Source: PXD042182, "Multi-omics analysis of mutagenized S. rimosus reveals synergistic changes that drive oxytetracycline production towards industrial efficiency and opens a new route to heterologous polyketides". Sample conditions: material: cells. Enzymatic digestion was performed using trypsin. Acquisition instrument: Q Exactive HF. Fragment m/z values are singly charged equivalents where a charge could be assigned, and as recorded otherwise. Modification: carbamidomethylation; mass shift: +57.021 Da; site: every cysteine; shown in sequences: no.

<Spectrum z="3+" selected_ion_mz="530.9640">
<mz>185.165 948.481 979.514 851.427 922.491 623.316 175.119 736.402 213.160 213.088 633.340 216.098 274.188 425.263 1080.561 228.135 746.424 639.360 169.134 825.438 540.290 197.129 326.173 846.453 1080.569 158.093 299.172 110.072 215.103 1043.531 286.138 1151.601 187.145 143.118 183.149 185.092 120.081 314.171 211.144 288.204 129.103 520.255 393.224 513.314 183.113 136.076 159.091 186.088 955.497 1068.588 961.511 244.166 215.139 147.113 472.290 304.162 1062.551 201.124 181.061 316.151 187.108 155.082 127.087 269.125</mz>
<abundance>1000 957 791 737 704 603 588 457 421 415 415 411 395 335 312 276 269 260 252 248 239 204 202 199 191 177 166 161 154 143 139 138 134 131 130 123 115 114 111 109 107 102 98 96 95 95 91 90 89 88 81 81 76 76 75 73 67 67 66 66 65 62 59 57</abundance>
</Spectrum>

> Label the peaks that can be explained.
175.119 (y1 +R), 288.204 (y2 +L), 425.263 (y3 +H), 540.290 (y4 +D), 639.360 (y5 +V), 825.438 (y6 +W), 922.491 (y7 +P), 979.514 (y8 +G), 1080.561 (y9 +T), 1151.601 (y10 +A), 213.160 (b2 +LV), 158.093 (y1-NH3), 961.511 (y8-H2O), 1062.551 (y9-H2O), 185.165 (a2), 299.172 (int. LNA), 110.072 (Imm-H), 159.091 (Imm-W)

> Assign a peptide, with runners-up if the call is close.
- LVLNATGPWVDHLR (99%)